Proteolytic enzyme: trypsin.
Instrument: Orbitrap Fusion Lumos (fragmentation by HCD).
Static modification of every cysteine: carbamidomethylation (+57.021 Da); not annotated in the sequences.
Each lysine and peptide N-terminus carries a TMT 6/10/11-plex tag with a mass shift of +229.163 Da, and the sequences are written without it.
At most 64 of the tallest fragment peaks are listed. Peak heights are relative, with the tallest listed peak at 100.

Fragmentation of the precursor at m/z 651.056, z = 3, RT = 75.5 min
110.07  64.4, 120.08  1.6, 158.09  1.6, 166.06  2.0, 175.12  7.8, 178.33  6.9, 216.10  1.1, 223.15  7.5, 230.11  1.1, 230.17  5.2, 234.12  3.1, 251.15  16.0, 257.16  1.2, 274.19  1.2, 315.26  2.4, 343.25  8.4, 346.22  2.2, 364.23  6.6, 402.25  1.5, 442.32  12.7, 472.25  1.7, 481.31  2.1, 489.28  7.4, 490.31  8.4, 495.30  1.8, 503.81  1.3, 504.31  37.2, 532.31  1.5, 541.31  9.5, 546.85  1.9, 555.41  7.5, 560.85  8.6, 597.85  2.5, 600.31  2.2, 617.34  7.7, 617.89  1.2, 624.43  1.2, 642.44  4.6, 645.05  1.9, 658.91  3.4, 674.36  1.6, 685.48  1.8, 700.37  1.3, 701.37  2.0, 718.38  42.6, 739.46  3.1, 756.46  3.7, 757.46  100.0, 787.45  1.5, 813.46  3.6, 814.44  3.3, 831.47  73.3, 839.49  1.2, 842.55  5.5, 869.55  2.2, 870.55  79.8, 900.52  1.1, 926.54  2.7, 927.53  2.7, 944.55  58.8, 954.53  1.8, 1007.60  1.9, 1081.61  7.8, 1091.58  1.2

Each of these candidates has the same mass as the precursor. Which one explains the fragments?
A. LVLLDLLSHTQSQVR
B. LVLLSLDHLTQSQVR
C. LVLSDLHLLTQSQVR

Answer: C

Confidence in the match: 0.99
Fragment matches:
mz,ion
110.07,imm H
158.09,y1-NH3
175.12,y1
216.10,internal-QS
223.15,internal-LH-CO
230.11,internal-TQ
230.17,tag ion
251.15,internal-LH
257.16,y2-NH3
274.19,y2
315.26,a1
343.25,b1
364.23,internal-LHL
402.25,y3
442.32,b2
472.25,y4-NH3
489.28,y4
495.30,b7-H2O 2+
504.31,b7 2+
532.31,y9-H2O 2+
541.31,y9 2+
555.41,b3
560.85,b8 2+
597.85,y10 2+
600.31,y5-NH3
617.34,y5
624.43,b4-H2O
642.44,b4
645.05,p-H2O 3+
658.91,b10-H2O 2+
700.37,y6-H2O
718.38,y6
739.46,b5-H2O
757.46,b5
813.46,y7-H2O
814.44,y7-NH3
831.47,y7
839.49,b13 2+
842.55,a6
870.55,b6
926.54,y8-H2O
927.53,y8-NH3
944.55,y8
1007.60,b7
1081.61,y9